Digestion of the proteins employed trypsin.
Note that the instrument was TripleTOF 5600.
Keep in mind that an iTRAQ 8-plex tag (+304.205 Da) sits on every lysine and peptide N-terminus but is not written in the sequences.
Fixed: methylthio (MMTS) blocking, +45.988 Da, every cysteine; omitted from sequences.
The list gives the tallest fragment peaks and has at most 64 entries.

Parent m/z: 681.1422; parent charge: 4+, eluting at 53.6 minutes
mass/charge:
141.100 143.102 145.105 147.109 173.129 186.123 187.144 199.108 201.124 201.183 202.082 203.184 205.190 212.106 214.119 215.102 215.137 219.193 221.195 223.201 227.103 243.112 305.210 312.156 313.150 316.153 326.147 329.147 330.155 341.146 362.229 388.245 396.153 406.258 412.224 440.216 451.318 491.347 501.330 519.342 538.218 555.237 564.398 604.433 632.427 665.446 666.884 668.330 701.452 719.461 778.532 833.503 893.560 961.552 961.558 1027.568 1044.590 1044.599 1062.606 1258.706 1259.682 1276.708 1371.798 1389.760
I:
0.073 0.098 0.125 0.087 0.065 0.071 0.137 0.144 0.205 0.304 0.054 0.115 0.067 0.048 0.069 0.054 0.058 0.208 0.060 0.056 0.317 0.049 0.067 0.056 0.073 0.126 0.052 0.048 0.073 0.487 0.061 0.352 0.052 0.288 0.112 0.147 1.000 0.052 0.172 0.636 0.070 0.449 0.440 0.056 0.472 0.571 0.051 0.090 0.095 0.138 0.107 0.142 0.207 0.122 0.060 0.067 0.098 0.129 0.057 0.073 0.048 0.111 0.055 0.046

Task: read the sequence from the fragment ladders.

Neutral mass 2720.540 Da (precursor m/z 681.1422, 4+).

y ions read from the C-terminal end; the starting point is water plus a proton (19.018):
y1 451.318: +432.300 = K(+304.21)
y2 564.398: +113.080 = L/I
y3 665.446: +101.048 = T
y4 778.532: +113.086 = L/I
y5 893.560: +115.028 = D
MH+ - last y ion: 1827.99 = a stretch of undetermined residues

b-ion series, N-terminus onward, starting at 1.007 (a proton):
b1 406.258: +405.251 = T with the terminal +304.21
b2 519.342: +113.084 = L/I
b3 632.427: +113.085 = L/I
b4 719.461: +87.034 = S
b5 833.503: +114.042 = N
b6 961.558: +128.055 = Q
b7 1062.606: +101.048 = T
b9 1276.708: +214.102 = a gap consistent with D + V

Across the two ladders, b 1276.708 to the complement of y 893.560: 552.29 = a stretch of undetermined residues

Combined: TLLSNQT<gap 214.102><gap 552.29>DLTLK. These steps give only the mass of each gap. L stands for leucine or isoleucine, which have the same mass.

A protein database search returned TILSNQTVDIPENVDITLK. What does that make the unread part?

- VD: calculated 214.095, observed 214.102
- IPENV: calculated 552.291, observed 552.29
Total: 2720.542 Da calculated, 2720.540 Da from the precursor.

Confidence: confident, 99%
Fragment annotation: 173.13 [int(LS-CO)], 186.12 [int(NV-CO)], 187.14 [int(IT-CO)], 199.11 [int(PE-CO)], 201.12 [int(LS)], 202.08 [int(SN)], 214.12 [int(NV)], 215.10 [int(VD)], 215.14 [int(IT)], 227.10 [int(PE)], 305.21 [whole tag], 329.15 [int(NVD)], 341.15 [int(PEN)], 406.26 [b_1], 451.32 [y_1], 491.35 [a_2], 501.33 [b_2-H2O], 519.34 [b_2], 555.24 [int(PENVD)], 564.40 [y_2], 604.43 [a_3], 632.43 [b_3], 665.45 [y_3], 666.88 [y_9++], 701.45 [b_4-H2O], 719.46 [b_4], 778.53 [y_4], 833.50 [b_5], 893.56 [y_5], 961.56 [b_6], 1044.60 [b_7-H2O], 1062.61 [b_7], 1258.71 [b_9-H2O], 1259.68 [b_9-NH3], 1276.71 [b_9]